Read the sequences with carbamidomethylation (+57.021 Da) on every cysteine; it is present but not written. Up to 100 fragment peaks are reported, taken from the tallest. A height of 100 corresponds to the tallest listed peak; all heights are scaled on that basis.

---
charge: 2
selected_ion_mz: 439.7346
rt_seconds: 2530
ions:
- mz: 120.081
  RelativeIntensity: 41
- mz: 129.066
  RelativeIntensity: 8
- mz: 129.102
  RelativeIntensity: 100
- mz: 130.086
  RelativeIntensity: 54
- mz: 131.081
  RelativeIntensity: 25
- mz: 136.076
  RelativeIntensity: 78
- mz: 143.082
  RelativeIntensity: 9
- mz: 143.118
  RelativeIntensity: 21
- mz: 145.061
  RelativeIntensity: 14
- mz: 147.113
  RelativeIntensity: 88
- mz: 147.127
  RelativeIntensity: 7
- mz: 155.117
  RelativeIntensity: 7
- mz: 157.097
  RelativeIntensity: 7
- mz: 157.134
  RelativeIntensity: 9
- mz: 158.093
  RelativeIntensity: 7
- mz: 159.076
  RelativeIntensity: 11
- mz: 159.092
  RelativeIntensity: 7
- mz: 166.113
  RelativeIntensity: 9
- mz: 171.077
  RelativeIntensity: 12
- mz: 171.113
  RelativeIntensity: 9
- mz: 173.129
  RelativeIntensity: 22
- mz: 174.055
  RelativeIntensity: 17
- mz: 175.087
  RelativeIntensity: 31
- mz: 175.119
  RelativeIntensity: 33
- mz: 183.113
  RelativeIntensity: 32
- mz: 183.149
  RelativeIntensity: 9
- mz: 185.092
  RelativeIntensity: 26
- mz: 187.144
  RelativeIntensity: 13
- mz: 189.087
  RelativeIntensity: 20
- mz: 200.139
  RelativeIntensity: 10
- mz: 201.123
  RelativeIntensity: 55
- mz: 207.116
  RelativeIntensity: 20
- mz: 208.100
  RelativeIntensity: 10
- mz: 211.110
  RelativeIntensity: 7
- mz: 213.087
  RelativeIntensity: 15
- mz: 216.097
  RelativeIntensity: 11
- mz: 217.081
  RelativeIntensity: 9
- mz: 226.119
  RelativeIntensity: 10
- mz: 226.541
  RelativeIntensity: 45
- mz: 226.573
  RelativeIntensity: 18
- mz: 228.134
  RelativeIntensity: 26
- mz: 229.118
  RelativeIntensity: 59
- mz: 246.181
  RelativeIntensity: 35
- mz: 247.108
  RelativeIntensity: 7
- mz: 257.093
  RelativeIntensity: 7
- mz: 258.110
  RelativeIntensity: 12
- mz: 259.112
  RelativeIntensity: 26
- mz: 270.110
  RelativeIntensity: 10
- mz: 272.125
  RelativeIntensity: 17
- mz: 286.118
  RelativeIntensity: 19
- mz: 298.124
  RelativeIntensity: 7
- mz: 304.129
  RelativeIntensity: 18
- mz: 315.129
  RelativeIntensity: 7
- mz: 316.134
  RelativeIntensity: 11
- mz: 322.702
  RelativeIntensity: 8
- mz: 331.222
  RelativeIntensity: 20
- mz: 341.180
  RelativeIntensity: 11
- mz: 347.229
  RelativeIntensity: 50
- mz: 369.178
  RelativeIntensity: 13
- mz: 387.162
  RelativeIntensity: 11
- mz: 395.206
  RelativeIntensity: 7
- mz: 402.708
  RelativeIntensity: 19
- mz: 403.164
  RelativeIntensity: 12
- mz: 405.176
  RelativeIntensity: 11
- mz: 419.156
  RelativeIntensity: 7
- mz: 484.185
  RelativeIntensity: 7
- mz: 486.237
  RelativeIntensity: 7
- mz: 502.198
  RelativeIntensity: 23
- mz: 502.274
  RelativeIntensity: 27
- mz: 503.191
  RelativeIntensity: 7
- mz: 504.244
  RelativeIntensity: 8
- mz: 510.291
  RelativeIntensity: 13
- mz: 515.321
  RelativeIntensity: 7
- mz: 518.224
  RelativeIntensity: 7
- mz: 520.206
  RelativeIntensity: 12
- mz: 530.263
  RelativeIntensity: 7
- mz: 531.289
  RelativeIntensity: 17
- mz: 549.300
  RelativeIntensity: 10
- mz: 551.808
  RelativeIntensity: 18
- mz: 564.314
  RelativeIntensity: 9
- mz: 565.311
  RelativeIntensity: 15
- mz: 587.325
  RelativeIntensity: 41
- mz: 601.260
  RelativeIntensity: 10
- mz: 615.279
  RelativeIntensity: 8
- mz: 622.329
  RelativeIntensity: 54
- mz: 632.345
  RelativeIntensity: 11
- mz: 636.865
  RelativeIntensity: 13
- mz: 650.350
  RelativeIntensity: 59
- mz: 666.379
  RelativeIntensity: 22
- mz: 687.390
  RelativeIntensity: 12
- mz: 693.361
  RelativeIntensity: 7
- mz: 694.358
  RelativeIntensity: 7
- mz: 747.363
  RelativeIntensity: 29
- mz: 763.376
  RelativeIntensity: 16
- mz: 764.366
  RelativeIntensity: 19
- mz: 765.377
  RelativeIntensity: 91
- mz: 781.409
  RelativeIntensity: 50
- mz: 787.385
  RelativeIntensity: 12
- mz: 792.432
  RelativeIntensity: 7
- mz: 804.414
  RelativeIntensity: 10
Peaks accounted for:
147.113: y1
246.181: y2
347.229: y3
510.291: y4
666.379: y6
781.409: y7
213.087: b2
270.110: b3
369.178: b4
129.102: y1-H2O
130.086: y1-NH3
615.279: b6-H2O
185.092: a2
341.180: a4
272.125: internal DGV
136.076: imm. Y
Top hit: PDGVYTVK
How sure: 99%
Runners-up: nothing close
Mods: none; Elemental formula: C40H63N9O13; Theoretical neutral mass: 877.4545 Da; Precursor error: +0.1 ppm; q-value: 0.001; Protein: FlgD Ig-like domain-containing protein (CBS1_07810, A0ABX5QTQ2); Taxon: Fervidobacterium changbaicum; Termini: one end was not made by the enzyme; Residues whose order the peaks leave open: none

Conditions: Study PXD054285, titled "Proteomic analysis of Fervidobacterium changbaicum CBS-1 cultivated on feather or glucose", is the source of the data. This sample is of Fervidobacterium changbaicum origin. Experimental condition: strain: CBS-1; genome: CP026721. Proteins were subjected to digestion with trypsin. Spectra were acquired on Orbitrap Exploris 480.